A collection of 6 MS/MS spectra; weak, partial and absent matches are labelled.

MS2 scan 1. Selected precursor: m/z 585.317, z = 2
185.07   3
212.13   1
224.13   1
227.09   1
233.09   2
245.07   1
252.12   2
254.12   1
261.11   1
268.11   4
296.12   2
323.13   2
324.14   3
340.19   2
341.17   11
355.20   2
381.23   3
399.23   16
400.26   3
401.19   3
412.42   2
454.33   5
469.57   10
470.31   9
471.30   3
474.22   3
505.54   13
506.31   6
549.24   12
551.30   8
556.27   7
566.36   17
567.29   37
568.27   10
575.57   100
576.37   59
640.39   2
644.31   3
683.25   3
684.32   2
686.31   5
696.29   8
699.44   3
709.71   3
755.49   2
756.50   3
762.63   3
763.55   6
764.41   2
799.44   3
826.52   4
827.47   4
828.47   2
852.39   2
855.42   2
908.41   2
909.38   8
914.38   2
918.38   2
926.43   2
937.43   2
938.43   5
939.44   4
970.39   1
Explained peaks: {"y2": 252.12, "y4": 454.33, "y6": 696.29, "y9": 909.38, "b5": 474.22, "b9": 918.38, "y5-17": 566.36}
Leading candidate: IFGGVLESDAR(+6), probability 0.25
Observed mass: 1168.619 Da

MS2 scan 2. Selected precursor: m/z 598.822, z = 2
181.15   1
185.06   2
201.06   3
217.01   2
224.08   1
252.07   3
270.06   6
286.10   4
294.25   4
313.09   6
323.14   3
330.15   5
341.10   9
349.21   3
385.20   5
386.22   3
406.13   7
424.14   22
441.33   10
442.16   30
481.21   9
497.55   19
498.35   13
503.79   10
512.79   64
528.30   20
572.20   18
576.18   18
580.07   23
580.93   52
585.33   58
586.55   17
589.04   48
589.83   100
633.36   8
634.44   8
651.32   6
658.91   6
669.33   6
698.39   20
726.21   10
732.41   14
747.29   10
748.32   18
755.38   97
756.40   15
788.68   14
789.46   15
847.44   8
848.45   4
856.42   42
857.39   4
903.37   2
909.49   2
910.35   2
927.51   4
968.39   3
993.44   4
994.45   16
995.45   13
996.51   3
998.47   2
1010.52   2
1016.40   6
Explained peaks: {"y1": 181.15, "y2": 294.25, "y3": 441.33, "y4": 528.30, "y5": 585.33, "y6": 698.39, "y7": 755.38, "y8": 856.42, "y9": 927.51, "y10^2": 512.79, "b3": 270.06, "b4": 341.10, "b5": 442.16, "b8": 669.33, "b10": 903.37, "b11": 1016.40, "y9-18": 909.49, "y10-18^2": 503.79, "b3-18": 252.07, "b4-18": 323.14, "b5-18": 424.14, "b6-18": 481.21, "b8-18": 651.32, "b11-18": 998.47, "a4": 313.09, "precursor-18^2": 589.83, "y8 isotope": 857.39}
Leading candidate: DGPATGLGSFLR(+6), probability 0.99
Elemental formula: C46[13C]6H83N15O17
Theoretical neutral mass: 1195.6293 Da
Matched intensity: 57%
Source protein: DNA polymerase epsilon catalytic subunit A (POLE, Q07864)
Residues: 1309-1320
Observed mass: 1195.629 Da

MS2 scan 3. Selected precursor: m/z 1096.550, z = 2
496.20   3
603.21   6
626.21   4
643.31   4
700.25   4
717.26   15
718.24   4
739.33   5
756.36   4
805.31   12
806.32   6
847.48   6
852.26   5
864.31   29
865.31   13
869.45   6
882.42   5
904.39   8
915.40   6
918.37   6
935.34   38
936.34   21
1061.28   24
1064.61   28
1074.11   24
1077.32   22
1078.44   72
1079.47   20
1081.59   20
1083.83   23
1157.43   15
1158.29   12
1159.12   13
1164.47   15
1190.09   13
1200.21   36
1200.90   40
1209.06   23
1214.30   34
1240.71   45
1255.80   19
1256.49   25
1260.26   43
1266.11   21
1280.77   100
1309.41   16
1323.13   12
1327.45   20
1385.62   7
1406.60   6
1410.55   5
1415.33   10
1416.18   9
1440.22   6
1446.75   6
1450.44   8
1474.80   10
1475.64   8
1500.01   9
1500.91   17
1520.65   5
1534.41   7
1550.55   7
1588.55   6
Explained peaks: {"y5": 603.21, "y10": 1164.47, "y12": 1406.60, "b8": 915.40, "b10": 1157.43, "b11": 1256.49, "b12": 1327.45, "b13": 1474.80, "y6-18": 700.25, "y7-18": 847.48, "y8-18": 918.37, "b12-18": 1309.41, "a6": 643.31, "a13": 1446.75, "b10 isotope": 1158.29, "b13 isotope": 1475.64}
Leading candidate: LLLEAMDELEVAFN(deam)NTNVR, probability 0.40; or LLLEAMDELEVAFNN(deam)TNVR, probability 0.20; or LLLEAMDELEVAFNNTN(deam)VR, probability 0.10; or LLLEAMDELEVAFNNTNVR at M+1, probability 0.05
Observed mass: 2191.085 Da

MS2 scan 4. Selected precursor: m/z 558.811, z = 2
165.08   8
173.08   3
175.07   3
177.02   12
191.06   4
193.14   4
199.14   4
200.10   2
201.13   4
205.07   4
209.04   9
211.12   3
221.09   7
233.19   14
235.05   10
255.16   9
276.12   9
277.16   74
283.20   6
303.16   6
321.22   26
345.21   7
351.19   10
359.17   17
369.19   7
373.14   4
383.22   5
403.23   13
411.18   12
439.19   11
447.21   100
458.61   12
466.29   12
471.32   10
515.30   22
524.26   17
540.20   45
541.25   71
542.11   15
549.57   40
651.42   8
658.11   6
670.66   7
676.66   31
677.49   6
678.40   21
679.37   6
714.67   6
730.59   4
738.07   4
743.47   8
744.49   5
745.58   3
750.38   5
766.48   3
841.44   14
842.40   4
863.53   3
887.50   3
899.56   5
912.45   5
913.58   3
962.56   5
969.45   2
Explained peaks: {"y3": 351.19, "y4": 466.29, "y5^2": 283.20, "y6": 678.40, "y7": 841.44, "y8": 912.45, "y9": 969.45, "b2": 205.07, "b3": 276.12, "b4": 439.19, "b6": 651.42, "b7": 766.48, "y2-17": 277.16, "a2": 177.02, "a4": 411.18, "a5": 524.26, "precursor-18^2": 549.57, "y6 isotope": 679.37, "y7 isotope": 842.40, "y8 isotope": 913.58}
Leading candidate: FGAYIVDGLR(+6), probability 0.99
Elemental formula: C46[13C]6H79N13O14
Theoretical neutral mass: 1115.6071 Da
Matched intensity: 34%
Observed mass: 1115.607 Da

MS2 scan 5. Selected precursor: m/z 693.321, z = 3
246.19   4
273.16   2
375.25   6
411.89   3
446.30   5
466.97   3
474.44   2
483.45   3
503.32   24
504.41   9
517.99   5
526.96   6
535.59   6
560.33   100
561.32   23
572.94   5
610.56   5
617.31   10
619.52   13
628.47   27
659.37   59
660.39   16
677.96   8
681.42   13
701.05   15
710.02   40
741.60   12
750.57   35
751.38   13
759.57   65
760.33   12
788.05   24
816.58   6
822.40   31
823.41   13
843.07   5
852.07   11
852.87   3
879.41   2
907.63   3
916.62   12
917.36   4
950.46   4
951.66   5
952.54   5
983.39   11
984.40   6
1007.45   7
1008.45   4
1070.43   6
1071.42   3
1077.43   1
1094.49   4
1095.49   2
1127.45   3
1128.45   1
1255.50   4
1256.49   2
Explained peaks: none
Leading candidate: no peptide assigned
Observed mass: 2076.941 Da

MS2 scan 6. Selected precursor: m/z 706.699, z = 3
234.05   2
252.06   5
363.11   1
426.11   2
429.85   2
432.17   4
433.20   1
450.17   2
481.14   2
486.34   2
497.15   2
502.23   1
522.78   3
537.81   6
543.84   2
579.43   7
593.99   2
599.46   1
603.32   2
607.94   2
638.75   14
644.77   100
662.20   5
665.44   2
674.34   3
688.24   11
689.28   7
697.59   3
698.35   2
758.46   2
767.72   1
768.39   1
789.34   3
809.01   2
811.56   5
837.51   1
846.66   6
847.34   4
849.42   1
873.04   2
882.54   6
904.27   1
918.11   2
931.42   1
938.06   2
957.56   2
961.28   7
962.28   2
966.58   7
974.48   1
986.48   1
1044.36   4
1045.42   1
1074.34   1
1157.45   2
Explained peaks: {"y4^2": 252.06, "y8": 961.28, "y9^2": 537.81, "b10": 1044.36, "b10^2": 522.78, "b11^2": 579.43, "y6 or b7": 688.24, "y8 isotope": 962.28, "b10 isotope": 1045.42}
Leading candidate: AEGGELMSRLLSE(cam)NADLKK, probability 0.20; or AEGGELMSRLLSENADLK(cam)K, probability 0.10; or AEGGELMSRLLSENAD(cam)LKK, probability 0.05
Positional isomers that this scan does not fully resolve.
Observed mass: 2117.075 Da

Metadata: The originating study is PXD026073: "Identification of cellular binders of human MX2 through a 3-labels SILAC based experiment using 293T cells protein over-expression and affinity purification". The sample was taken from Homo sapiens. Cleaved with trypsin. Instrument for these spectra: LTQ Orbitrap Velos. Low-resolution MS/MS; allow 0.5 m/z on fragment masses.